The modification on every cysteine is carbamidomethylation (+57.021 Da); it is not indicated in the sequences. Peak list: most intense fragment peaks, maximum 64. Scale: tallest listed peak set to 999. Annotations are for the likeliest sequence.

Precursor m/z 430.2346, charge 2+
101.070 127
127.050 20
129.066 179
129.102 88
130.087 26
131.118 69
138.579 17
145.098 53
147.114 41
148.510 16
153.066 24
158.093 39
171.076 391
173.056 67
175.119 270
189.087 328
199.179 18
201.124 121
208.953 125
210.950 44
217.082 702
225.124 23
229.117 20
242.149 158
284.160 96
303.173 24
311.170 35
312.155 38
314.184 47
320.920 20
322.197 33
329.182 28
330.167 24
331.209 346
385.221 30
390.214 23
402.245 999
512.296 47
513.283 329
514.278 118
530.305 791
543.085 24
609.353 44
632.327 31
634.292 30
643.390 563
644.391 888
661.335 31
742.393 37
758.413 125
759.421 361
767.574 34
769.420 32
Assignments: 175.119 y1, 331.209 y3, 402.245 y4, 530.305 y5, 643.390 y6, 322.197 y6²⁺, 758.413 y7, 217.082 b2, 330.167 b3, 158.093 y1-NH3, 314.184 y3-NH3, 385.221 y4-NH3, 513.283 y5-NH3, 312.155 b3-H2O, 189.087 a2, 129.066 int. AG, 201.124 int. DL-CO, 229.117 int. DL, 242.149 int. LQ, 101.070 imm Q
Possible identities:
1. TDLQAGVR	firm
Modified residues: none
Elemental formula: C35H62N12O13
Monoisotopic mass: 858.4559 Da
Precursor mass error: -1.5 ppm
Explained intensity: 64%
Protein: Dynein, axonemal, heavy chain 3, isoform D (Dnah3, Q9VZ77)
Location: 1551-1558
Precursor neutral mass: 858.455 Da

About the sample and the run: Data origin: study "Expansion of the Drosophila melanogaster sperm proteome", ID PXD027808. This one is from Drosophila melanogaster. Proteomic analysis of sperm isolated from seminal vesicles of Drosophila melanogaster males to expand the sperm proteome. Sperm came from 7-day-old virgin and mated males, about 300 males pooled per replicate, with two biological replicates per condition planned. The peptides come from proteins digested with trypsin. The spectra were recorded on Q Exactive.